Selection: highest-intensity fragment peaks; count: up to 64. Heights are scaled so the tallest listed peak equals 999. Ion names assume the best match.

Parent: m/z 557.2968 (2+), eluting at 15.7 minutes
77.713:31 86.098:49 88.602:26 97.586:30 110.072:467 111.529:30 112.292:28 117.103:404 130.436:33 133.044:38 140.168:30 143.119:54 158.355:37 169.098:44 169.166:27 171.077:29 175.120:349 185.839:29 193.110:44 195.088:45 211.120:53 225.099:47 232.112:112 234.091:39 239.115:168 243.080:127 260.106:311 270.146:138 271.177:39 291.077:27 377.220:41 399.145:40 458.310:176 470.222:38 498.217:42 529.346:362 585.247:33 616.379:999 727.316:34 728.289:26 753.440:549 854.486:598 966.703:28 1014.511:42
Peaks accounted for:
175.120  y1
458.310  y4
529.346  y5
616.379  y6
753.440  y7
377.220  y7²⁺
854.486  y8
1014.511  y9
260.106  b2
498.217  b4
585.247  b5
271.177  y2-NH3
232.112  a2
470.222  a4
211.120  int. TH-CO
225.099  int. HS
239.115  int. TH
399.145  int. C[+57.0215]TH
86.098  imm L/I
110.072  imm H
133.044  imm C(cam)
Sequence: VC[+57.0215]THSAGLIR (firm, 99%)
Molecular formula: C46H80N16O14S
Matched intensity: 77%
Protein: 40S ribosomal protein S29 (SMACR_12701, A0A8S8ZWV9)

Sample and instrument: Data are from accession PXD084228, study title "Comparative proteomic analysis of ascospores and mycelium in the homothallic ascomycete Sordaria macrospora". The biological source of the sample is Sordaria macrospora. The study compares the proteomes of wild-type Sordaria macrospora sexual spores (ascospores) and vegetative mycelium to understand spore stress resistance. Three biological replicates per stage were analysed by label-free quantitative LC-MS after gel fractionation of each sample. Recorded for this sample: genotype: wild type; medium: SWG medium. The protease here was trypsin. Note that the data were acquired on Q Exactive HF with HCD fragmentation.